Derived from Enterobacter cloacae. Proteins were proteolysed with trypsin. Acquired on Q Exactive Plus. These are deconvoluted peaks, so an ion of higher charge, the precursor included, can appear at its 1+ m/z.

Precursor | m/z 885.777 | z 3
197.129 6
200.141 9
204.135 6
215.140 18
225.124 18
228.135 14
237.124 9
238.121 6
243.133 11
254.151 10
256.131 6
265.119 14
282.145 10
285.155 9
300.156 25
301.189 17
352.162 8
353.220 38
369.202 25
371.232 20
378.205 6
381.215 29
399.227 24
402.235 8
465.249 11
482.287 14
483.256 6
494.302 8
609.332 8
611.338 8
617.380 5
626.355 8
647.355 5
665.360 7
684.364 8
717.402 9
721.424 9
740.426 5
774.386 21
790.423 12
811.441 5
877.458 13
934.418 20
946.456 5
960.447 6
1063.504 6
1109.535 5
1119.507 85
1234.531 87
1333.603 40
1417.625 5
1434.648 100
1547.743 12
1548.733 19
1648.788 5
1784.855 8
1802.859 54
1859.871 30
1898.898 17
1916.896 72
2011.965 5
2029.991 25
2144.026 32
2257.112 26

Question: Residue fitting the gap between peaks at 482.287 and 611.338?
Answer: The spacing comes out at 129.051. That corresponds to glutamate (E), residue mass 129.043.

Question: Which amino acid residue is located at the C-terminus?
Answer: It is arginine (R).

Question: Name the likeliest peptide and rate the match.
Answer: {"ELGVINIGGPGTITVDGQC(+57.02)YEIGHR": "99%"}

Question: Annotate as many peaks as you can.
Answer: 200.141 (internal-IN-CO), 215.140 (a2), 225.124 (b2-H2O), 228.135 (internal-IN), 238.121 (internal-PGT-H2O), 243.133 (b2), 256.131 (internal-PGT), 282.145 (b3-H2O), 285.155 (internal-NIG), 300.156 (b3), 369.202 (y3), 371.232 (a4), 381.215 (b4-H2O), 399.227 (b4), 482.287 (y4), 494.302 (b5-H2O), 609.332 (b6-NH3), 611.338 (y5), 626.355 (b6), 721.424 (b7-H2O), 774.386 (y6), 934.418 (y7), 1063.504 (y20-H2O++), 1119.507 (y9), 1234.531 (y10), 1333.603 (y11), 1417.625 (y12-NH3), 1434.648 (y12), 1547.743 (y13), 1648.788 (y14), 1784.855 (y16-H2O), 1802.859 (y16), 1859.871 (y17), 1898.898 (y18-H2O), 1916.896 (y18), 2011.965 (y19-H2O), 2029.991 (y19), 2144.026 (y20), 2257.112 (y21)

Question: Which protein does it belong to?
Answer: 4-deoxy-L-threo-5-hexosulose-uronate ketol-isomerase (kduI, A0A4Q2E9Y8), residues 77 to 101.

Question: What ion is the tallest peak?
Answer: m/z 1434.648 = y12; the last 12 residues (TVDGQCYEIGHR), charge 1+.